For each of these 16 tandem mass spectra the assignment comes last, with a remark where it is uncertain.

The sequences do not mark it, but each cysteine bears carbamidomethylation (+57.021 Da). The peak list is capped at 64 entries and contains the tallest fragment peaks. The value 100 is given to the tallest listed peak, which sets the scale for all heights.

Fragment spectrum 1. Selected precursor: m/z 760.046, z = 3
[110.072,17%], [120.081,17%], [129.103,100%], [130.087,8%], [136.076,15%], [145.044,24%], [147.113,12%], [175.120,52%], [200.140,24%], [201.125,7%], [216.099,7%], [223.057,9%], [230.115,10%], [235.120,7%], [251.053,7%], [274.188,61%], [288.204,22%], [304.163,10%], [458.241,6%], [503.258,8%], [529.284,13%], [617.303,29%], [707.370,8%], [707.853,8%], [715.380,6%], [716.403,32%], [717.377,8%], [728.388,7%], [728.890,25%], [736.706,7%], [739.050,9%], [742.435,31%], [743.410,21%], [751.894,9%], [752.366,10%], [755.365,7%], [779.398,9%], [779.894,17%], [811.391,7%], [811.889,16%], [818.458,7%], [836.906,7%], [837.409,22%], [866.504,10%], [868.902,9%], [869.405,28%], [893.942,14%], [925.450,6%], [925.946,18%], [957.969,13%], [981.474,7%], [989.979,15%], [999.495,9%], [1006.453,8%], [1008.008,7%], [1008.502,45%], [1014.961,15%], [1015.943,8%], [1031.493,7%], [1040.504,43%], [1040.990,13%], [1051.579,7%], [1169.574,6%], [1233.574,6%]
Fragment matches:
- y1 +R, 175.120
- y2 +E, 304.163
- y13(2+), 811.889
- y14(2+) +N, 868.902
- y15(2+) +I, 925.450
- b2 +AK, 200.140
- b7, 743.410
- y14-CH4SO(2+), 836.906
- y17-NH3(2+), 1031.493
Top hit: AKTQINSQ(deam)LRPMM(ox)SELEER
Confidence: 0.35
Lower-ranked matches: AKTQINSQ(deam)LRPM(ox)MSELEER [0.25]; AKTQIN(deam)SQLRPM(ox)MSELEER [0.15]
The site of the modification is ambiguous.

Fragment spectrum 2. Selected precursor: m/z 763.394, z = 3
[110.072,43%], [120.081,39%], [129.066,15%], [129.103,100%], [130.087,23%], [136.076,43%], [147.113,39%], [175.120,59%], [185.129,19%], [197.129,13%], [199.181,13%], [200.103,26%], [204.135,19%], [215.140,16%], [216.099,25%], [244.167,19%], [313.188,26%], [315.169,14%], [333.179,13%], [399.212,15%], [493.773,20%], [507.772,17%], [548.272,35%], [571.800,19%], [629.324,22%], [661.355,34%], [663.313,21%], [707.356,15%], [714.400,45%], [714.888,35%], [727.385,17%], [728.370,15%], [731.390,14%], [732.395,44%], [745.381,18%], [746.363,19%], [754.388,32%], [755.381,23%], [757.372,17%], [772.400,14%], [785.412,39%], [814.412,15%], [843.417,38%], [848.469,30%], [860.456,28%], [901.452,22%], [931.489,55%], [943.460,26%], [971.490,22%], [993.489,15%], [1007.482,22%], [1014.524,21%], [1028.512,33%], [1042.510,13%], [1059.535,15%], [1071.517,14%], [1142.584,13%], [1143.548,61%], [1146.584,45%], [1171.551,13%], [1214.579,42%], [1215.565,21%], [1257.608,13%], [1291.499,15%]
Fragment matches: nothing assigned
Top hit: unassigned

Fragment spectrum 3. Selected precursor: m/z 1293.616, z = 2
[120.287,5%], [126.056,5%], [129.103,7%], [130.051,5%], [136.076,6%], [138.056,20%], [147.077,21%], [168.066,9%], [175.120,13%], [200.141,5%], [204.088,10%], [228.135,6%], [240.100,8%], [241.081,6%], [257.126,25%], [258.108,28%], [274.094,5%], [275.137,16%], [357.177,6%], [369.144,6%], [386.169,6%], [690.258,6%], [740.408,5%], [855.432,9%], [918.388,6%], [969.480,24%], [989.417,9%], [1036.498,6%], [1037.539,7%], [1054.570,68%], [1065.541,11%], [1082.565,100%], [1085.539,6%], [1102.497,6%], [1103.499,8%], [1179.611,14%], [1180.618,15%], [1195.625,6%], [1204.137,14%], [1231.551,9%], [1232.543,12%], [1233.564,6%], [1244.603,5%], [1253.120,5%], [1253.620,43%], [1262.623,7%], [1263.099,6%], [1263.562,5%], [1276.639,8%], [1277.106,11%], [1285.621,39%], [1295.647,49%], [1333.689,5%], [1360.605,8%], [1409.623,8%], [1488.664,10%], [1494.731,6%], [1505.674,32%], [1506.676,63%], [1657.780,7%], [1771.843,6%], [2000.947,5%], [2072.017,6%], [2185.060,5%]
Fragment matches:
- y1 +R, 175.120
- y13, 1657.780
- b2 +QE, 258.108
- b2-H2O, 240.100
- b2-NH3, 241.081
- Y immonium, 136.076
Top hit: QELCRQLFRQFCYQDSPGPR picked at isotope +1
Confidence: 0.60

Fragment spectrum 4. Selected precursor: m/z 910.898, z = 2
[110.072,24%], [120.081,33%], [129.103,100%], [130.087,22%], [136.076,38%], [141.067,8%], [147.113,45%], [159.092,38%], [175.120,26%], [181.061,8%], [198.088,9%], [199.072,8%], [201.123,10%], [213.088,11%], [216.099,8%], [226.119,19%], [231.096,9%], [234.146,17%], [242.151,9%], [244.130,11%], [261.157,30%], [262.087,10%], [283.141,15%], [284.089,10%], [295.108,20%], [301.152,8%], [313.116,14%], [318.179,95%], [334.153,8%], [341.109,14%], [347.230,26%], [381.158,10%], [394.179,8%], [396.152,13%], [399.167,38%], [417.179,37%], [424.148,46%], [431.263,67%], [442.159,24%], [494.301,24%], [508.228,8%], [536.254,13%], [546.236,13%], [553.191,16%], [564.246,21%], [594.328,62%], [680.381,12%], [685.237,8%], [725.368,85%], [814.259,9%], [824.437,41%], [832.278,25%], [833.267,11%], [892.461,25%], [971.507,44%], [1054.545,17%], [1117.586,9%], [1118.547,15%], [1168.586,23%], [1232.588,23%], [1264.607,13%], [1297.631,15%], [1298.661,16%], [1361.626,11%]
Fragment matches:
- y1 +K, 147.113
- y2 +N, 261.157
- y3 +G, 318.179
- y4 +L, 431.263
- y5 +Y, 594.328
- y6 +M, 725.368
- y7 +V, 824.437
- y8 +F, 971.507
- y9 +M(ox), 1118.547
- y10 +N, 1232.588
- y11 +E, 1361.626
- y1-H2O, 129.103
- y1-NH3, 130.087
- y2-NH3, 244.130
- y3-NH3, 301.152
- y9-CH4SO, 1054.545
- y10-CH4SO, 1168.586
- y11-CH4SO, 1297.631
- b3-H2O, 284.089
- b4-H2O, 341.109
- b5-H2O, 442.159
- b8-H2O, 832.278
- b8-NH3, 833.267
- internal-GGT-H2O, 198.088
- internal-TE-H2O, 213.088
- internal-GGT, 216.099
- internal-TE, 231.096
- internal-NM(ox), 262.087
- internal-M(ox)FV, 394.179
- internal-NM(ox)FV, 508.228
- F immonium, 120.081
- Y immonium, 136.076
Top hit: EN(deam)GGTENM(ox)FVMYLGNK
Confidence: 0.98
PTMs: deamidation on N2 and oxidation on M8; Molecular formula: C77H117N19O28S2; Source protein: Laminin subunit alpha-3 (LAMA3, Q16787); Location: 2427-2442; Species: Homo sapiens; Order not fixed by the main ion series: E1-T5

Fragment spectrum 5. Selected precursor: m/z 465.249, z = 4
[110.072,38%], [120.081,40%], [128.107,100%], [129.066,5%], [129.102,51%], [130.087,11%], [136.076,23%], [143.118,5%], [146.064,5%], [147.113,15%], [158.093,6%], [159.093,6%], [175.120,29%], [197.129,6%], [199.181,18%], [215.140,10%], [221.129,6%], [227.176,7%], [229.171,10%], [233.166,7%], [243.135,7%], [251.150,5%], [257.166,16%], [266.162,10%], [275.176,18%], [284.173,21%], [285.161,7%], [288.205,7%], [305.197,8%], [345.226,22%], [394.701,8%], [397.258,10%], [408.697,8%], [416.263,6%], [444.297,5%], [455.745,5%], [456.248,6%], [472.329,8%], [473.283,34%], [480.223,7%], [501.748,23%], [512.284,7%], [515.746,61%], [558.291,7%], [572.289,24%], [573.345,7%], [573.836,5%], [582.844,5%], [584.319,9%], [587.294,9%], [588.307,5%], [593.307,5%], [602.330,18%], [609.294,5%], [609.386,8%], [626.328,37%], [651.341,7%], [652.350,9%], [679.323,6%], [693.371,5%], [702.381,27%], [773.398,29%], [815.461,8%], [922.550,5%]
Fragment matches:
- y1 +R, 175.120
- y2 +L, 288.205
- y3 +G, 345.226
- y4 +A, 416.263
- y5 +G, 473.283
- y6 +E, 602.330
- b7, 679.323
- b8(2+) +H, 408.697
- b10(2+) +DV, 515.746
- b11(2+) +I, 572.289
- y1-NH3, 158.093
- y6-H2O, 584.319
- H immonium, 110.072
Top hit: GGRHP(ox)SAHDVILEGAGLR
Confidence: 0.35
Lower-ranked matches: GGRH(ox)PSAHDVILEGAGLR [0.25]; GGRHPSAH(ox)DVILEGAGLR [0.10]
The site of the modification is ambiguous.

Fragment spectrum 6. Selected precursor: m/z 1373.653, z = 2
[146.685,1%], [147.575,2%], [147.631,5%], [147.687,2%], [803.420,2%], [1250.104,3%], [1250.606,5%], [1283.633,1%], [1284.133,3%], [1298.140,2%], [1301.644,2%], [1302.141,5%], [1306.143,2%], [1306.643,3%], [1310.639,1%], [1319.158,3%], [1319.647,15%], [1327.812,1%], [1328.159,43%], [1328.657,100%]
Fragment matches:
- y6, 803.420
- y23-H2O(2+), 1250.104
- y23-NH3(2+), 1250.606
Top hit: EVEEELATSGGQSPTGEQIPQFQQR picked at isotope +1
Confidence: 0.45

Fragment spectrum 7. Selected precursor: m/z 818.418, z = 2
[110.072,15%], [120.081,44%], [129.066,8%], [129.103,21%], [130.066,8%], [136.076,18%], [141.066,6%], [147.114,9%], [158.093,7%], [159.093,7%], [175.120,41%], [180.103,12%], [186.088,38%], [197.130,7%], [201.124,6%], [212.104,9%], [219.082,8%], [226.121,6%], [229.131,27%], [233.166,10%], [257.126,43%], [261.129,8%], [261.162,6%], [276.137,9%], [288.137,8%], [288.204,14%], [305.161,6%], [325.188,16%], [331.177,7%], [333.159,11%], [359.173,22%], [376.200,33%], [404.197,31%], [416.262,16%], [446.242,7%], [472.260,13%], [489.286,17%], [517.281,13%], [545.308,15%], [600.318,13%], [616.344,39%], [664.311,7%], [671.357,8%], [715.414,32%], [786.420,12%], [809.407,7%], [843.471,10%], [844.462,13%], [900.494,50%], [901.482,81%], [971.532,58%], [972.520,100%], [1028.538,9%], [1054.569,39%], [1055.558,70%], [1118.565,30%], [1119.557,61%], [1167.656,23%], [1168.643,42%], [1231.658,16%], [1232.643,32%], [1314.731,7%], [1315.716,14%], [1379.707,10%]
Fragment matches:
- y1 +R, 175.120
- y2 +L, 288.204
- y3 +Q, 416.262
- y4 +E, 545.308
- y5 +A, 616.344
- y6 +V, 715.414
- y7 +Q(deam), 844.462
- y8 +G, 901.482
- y9 +A, 972.520
- y10 +M(ox), 1119.557
- y11 +L, 1232.643
- y12 +F, 1379.707
- b2 +AG, 129.066
- b3 +G, 186.088
- b4 +A, 257.126
- b5 +F, 404.197
- b6 +L, 517.281
- b7 +M(ox), 664.311
- y10-CH4SO, 1055.558
- y11-CH4SO, 1168.643
- y12-CH4SO, 1315.716
- b7-CH4SO, 600.318
- b8-CH4SO, 671.357
- a3, 158.093
- a4, 229.131
- a5, 376.200
- a6, 489.286
- p-CH4SO(2+), 786.420
- p-H2O(2+), 809.407
- internal-M(ox)A, 219.082
- internal-FL-CO, 233.166
- internal-LM(ox), 261.129
- internal-FL, 261.162
- internal-GAF, 276.137
- internal-GGAF, 333.159
- F immonium, 120.081
Top hit: AGGAFLM(ox)AGQ(deam)VAEQLR
Confidence: 0.80
Lower-ranked matches: AGGAFLM(ox)AGQVAEQLR picked at isotope +1 [0.15]
The extra dalton could be deamidation or an isotope peak.
Source protein: Laminin subunit beta-3 (LAMB3, Q13751); Location: 825-840; Species: Homo sapiens

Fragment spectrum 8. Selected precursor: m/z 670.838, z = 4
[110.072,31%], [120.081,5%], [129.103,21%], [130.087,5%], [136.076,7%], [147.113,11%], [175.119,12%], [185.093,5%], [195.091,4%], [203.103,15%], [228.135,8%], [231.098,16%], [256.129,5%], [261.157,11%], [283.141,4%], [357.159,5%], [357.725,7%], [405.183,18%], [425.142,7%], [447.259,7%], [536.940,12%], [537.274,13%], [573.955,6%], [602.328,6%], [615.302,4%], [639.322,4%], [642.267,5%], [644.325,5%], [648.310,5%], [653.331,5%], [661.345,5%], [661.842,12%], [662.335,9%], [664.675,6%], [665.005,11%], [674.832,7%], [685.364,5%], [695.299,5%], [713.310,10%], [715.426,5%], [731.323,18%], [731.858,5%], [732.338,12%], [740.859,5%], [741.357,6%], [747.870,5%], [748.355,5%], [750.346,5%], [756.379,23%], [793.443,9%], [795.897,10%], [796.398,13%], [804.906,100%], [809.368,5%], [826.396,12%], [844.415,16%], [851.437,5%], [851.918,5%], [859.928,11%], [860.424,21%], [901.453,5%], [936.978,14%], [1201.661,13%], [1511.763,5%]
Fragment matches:
- y1 +K, 147.113
- y2 +N, 261.157
- y4 +SV, 447.259
- y6 +TH, 685.364
- y14, 1511.763
- y14(2+), 756.379
- y15(2+) +P, 804.906
- y15(3+), 536.940
- b2 +TE, 231.098
- b8, 731.323
- b9 +L, 844.415
- y1-H2O, 129.103
- y1-NH3, 130.087
- y14-NH3(2+), 747.870
- y15-H2O(2+), 795.897
- y15-NH3(2+), 796.398
- y16-H2O(2+), 859.928
- y16-NH3(2+), 860.424
- b7-H2O, 642.267
- b8-H2O, 713.310
- b9-H2O, 826.396
- a2, 203.103
- internal-SP, 185.093
- internal-VQ, 228.135
- internal-PSA, 256.129
- internal-PAN, 283.141
- H immonium, 110.072
- y15(3+)+i, 537.274
Top hit: TESPSASALVQPPANTEEGKTHSVNK picked at isotope +1
Confidence: 0.90
PTMs: none; Molecular formula: C112H183N33O43; Source protein: Cordon-bleu protein-like 1 (COBLL1, Q53SF7); Location: 1004-1029; Species: Homo sapiens; Order not fixed by the main ion series: T1-E2, S3-A8, V10-Q11, P13-K20, T21-H22, S23-V24

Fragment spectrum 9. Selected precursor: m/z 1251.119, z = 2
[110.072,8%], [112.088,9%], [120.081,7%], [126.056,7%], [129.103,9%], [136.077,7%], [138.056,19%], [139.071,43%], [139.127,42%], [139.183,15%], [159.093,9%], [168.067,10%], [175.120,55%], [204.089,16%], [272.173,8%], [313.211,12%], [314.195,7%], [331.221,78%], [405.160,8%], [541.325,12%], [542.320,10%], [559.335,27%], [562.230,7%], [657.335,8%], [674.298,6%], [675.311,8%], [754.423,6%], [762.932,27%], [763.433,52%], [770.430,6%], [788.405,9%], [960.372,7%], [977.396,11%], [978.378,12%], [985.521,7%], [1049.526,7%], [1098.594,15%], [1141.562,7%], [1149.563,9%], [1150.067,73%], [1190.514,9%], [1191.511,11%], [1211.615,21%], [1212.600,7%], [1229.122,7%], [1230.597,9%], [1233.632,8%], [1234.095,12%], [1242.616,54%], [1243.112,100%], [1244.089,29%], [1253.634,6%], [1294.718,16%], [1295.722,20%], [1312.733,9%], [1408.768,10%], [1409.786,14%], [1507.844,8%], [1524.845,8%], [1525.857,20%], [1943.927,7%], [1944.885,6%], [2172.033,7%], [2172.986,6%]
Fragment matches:
- y1 +R, 175.120
- y2 +R, 331.221
- y4 +LD, 559.335
- y13, 1524.845
- y13(2+), 762.932
- b2 +WW(diox), 405.160
- y2-H2O, 313.211
- y2-NH3, 314.195
- y4-H2O, 541.325
- y5-NH3, 657.335
- y9-NH3, 1098.594
- y11-NH3, 1294.718
- y12-NH3, 1408.768
- y13-NH3, 1507.844
- y13-NH3(2+), 754.423
- y19-NH3(2+), 1149.563
- p-NH3(2+), 1242.616
- internal-W(diox)QSQ, 562.230
- R-NH3 immonium, 112.088
- W immonium, 159.093
- p-NH3(2+)+i, 1243.112
- y11-NH3+i, 1295.722
Top hit: WW(diox)QSQNDVNPVSLQLDLDRR
Confidence: 0.20
Lower-ranked matches: W(diox)WQSQNDVNPVSLQLDLDRR [0.20]
The site of the modification is ambiguous.

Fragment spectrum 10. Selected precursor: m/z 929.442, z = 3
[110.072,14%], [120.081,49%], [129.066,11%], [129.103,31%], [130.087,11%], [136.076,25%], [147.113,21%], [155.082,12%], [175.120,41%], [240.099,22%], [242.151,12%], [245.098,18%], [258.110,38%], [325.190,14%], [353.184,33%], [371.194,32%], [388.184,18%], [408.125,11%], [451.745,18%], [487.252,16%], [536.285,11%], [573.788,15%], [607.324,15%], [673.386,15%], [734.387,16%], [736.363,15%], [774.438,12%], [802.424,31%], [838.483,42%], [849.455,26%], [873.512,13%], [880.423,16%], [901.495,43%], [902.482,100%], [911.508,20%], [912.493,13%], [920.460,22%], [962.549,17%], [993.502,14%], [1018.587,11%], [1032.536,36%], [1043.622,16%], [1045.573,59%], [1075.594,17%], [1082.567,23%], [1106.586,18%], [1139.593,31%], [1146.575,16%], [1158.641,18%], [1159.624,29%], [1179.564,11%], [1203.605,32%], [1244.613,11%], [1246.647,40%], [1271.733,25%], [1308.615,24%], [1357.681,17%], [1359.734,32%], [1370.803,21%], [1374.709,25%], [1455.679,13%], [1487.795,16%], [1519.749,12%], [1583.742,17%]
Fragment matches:
- y1 +R, 175.120
- y10, 1146.575
- y10(2+), 573.788
- y11 +G, 1203.605
- b5, 673.386
- b6 +E, 802.424
- b7 +V, 901.495
- b8 +M, 1032.536
- b9 +M(ox), 1179.564
- b10 +E, 1308.615
- b11 +F, 1455.679
- b12 +Q, 1583.742
- b10-CH4SO, 1244.613
- b12-CH4SO, 1519.749
- internal-LQE-H2O, 353.184
- internal-LQE, 371.194
- internal-MM(ox)E, 408.125
- F immonium, 120.081
Top hit: RFQLQEVMM(ox)EFQGPMPAGM(diox)LIER
Confidence: 0.20
Lower-ranked matches: RFQLQEVMM(ox)EFQGPM(diox)PAGMLIER [0.15]
The site of the modification is ambiguous.

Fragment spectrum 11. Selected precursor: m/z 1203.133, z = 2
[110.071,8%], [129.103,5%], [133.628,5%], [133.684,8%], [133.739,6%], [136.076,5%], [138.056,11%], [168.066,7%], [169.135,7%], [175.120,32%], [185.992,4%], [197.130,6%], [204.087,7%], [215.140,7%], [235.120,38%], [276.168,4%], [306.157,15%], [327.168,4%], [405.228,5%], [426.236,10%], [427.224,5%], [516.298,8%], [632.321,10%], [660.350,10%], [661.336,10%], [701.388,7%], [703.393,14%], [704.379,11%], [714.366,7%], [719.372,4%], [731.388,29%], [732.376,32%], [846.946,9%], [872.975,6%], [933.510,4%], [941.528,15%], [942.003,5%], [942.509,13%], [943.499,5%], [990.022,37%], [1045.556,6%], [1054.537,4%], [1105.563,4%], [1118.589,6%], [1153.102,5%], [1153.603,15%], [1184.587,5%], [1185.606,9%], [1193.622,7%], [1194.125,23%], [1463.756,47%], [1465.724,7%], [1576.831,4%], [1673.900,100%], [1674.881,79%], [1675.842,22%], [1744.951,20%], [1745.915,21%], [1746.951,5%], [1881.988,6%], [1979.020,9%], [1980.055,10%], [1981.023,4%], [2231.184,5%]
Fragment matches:
- y1 +R, 175.120
- y6, 719.372
- y8 +TI, 933.510
- y10 +GQ, 1118.589
- y13 +PTF, 1463.756
- y13(2+), 732.376
- y14 +I, 1576.831
- y15 +P, 1673.900
- y16 +A, 1744.951
- y16(2+), 872.975
- y17 +H, 1881.988
- y18 +P, 1979.020
- y18(2+), 990.022
- y21(2+) +PTQ, 1153.102
- b2 +VP, 197.130
- b4 +TQ, 426.236
- b6 +PH, 660.350
- b7 +A, 731.388
- b9 +PI, 941.528
- y19-NH3(2+), 1045.556
- b7-NH3, 714.366
- a2, 169.135
- a7, 703.393
- p-H2O(2+), 1193.622
- p-NH3(2+), 1194.125
- internal-TI, 215.140
- internal-PH, 235.120
- internal-PHA, 306.157
- internal-PTQ, 327.168
- internal-PHAPI, 516.298
- internal-PTQPHA, 632.321
- H immonium, 110.071
- y21(2+)+i, 1153.603
Top hit: VPTQPHAPIPTFGQTIQTTVDR picked at isotope +1
Confidence: 0.55
Lower-ranked matches: VPTQ(deam)PHAPIPTFGQTIQTTVDR [0.35]
The extra dalton could be deamidation or an isotope peak.
Source protein: Laminin subunit alpha-3 (LAMA3, Q16787); Location: 2611-2632; Species: Homo sapiens

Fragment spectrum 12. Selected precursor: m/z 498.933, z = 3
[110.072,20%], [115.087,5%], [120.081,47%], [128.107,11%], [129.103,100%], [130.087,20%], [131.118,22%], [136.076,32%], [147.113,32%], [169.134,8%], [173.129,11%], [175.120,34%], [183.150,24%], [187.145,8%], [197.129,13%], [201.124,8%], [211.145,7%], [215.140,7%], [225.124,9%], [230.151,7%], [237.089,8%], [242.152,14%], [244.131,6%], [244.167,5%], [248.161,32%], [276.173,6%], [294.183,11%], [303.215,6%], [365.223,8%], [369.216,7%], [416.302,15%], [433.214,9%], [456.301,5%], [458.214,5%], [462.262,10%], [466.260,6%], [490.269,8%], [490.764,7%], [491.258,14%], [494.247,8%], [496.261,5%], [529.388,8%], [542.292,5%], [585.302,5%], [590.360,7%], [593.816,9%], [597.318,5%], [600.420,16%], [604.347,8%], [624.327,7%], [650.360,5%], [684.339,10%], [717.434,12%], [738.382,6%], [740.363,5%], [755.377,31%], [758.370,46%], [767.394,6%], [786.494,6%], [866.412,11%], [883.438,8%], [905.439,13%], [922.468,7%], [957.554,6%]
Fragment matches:
- y1 +K, 147.113
- y2 +T, 248.161
- y4 +VD, 462.262
- y5 +K, 590.360
- y6(2+) +F, 369.216
- b4, 542.292
- b6 +TD, 758.370
- b7 +F, 905.439
- b10(2+) +KVD, 624.327
- y1-H2O, 129.103
- y1-NH3, 130.087
- y2-H2O, 230.151
- b6-H2O, 740.363
- a1, 128.107
- internal-DFKV, 490.269
- F immonium, 120.081
Top hit: (ac)-IRETTDFKVDTK
Confidence: 0.75

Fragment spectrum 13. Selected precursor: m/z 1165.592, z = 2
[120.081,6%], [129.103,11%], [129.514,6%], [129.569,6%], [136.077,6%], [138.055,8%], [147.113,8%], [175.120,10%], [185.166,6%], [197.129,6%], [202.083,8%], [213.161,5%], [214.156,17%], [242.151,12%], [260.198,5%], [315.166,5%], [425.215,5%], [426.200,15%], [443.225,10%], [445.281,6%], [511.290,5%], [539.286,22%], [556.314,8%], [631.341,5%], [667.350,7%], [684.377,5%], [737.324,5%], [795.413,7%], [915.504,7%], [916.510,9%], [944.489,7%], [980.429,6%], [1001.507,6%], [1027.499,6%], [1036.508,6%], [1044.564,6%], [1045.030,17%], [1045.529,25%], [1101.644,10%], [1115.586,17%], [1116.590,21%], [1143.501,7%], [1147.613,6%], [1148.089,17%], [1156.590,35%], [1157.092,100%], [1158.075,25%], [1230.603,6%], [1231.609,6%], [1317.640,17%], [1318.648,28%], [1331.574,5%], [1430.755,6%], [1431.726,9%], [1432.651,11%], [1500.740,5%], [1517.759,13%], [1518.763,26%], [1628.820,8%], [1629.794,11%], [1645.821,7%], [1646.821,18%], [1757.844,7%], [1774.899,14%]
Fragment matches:
- y1 +K, 147.113
- y2 +L, 260.198
- y4 +NA, 445.281
- y6 +GE, 631.341
- y8 +Q(deam)R, 916.510
- y9 +E, 1045.529
- y10 +A, 1116.590
- y11 +D, 1231.609
- y12 +S, 1318.648
- y13 +I, 1431.726
- y14 +S, 1518.763
- y15 +Q, 1646.821
- y16 +Q, 1774.899
- y17(2+) +L, 944.489
- y18(2+) +N, 1001.507
- y19(2+) +S, 1045.030
- b2 +QI, 242.151
- b4 +SN, 443.225
- b5 +L, 556.314
- b6 +Q, 684.377
- y1-H2O, 129.103
- y14-H2O, 1500.740
- y15-H2O, 1628.820
- y15-NH3, 1629.794
- y16-NH3, 1757.844
- y19-NH3(2+), 1036.508
- b4-H2O, 425.215
- b4-NH3, 426.200
- b5-NH3, 539.286
- b6-NH3, 667.350
- b7-NH3, 795.413
- b19-NH3(2+), 1027.499
- a2, 214.156
- p-H2O(2+), 1156.590
- p-NH3(2+), 1157.092
- internal-SN, 202.083
Top hit: QISNLQQSISDAEQ(deam)RGENALK
Confidence: 0.70

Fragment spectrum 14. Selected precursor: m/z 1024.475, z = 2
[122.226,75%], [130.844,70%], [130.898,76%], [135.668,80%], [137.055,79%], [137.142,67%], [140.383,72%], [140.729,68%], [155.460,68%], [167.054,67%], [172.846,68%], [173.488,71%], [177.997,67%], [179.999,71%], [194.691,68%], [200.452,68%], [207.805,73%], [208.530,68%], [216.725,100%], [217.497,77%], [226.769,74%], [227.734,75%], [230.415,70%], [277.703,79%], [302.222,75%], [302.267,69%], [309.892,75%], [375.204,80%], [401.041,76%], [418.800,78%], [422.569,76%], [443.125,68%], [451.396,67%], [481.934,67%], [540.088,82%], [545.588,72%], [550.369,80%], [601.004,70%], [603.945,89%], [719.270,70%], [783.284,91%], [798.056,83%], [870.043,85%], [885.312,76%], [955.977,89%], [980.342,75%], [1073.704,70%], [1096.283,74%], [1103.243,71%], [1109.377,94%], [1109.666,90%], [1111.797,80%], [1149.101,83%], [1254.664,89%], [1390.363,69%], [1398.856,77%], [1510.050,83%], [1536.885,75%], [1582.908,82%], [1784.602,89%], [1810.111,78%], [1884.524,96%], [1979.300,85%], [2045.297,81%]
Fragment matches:
- y4, 550.369
- b6, 719.270
Top hit: SCENDLEM(ox)GMLNSKFKK picked at isotope +1
Confidence: 0.30
Lower-ranked matches: SCENDLEMGM(ox)LNSKFKK picked at isotope +1 [0.15]
The site of the modification is ambiguous.

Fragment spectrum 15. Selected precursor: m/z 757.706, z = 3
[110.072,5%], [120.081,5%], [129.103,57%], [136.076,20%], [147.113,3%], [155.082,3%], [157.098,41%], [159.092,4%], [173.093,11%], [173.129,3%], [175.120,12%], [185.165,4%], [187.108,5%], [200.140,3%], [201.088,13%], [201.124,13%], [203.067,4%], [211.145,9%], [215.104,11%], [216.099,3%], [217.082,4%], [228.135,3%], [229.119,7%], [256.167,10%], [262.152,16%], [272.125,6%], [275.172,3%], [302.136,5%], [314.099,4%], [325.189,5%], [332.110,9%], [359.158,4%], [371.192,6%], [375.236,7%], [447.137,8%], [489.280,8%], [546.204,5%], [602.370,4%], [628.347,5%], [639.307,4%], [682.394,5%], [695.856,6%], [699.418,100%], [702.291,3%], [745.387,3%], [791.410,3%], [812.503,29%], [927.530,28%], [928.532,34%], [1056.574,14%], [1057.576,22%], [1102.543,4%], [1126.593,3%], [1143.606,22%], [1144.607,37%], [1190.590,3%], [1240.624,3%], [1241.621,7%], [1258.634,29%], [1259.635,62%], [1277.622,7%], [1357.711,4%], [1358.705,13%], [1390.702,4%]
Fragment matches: nothing assigned
Top hit: unknown

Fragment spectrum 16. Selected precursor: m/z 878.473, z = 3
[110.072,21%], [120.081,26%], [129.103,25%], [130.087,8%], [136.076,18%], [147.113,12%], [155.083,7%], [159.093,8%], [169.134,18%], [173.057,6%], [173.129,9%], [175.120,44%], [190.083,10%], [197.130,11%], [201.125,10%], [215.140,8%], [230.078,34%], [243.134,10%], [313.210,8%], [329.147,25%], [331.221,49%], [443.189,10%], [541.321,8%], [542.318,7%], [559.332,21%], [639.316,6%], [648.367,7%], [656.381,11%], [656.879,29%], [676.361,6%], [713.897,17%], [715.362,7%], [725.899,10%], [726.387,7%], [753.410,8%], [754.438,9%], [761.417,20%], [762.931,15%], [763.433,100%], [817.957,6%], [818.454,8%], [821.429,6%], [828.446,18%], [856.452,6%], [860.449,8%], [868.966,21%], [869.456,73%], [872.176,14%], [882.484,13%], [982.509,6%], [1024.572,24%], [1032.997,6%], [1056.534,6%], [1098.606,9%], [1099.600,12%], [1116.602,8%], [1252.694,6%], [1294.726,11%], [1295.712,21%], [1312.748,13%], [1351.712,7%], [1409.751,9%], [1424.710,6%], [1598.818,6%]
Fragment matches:
- y2 +NG, 190.083
- b6, 715.362
- b7 +I, 828.446
- b9 +PV, 1024.572
- b13(2+), 725.899
- b14(2+) +A, 761.417
- b15(2+) +L, 817.957
- b16(2+) +E, 882.484
- y2-NH3, 173.057
- H immonium, 110.072
- b15(2+)+i, 818.454
Top hit: NIHVNHIPVPVTEALEVQGPVSLNG
Confidence: 0.90
PTMs: none; Molecular formula: C117H189N33O36; Source protein: Laminin subunit alpha-3 (LAMA3, Q16787); Location: 3305-3329; Species: Homo sapiens; Order not fixed by the main ion series: N1-H6, P8-V9, P10-E13, V17-L23, N24-G25

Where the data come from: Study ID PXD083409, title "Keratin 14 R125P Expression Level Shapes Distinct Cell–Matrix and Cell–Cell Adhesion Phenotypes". Taxon: Homo sapiens. Protease used: trypsin. The mass spectrometer used for acquisition was Q Exactive HF.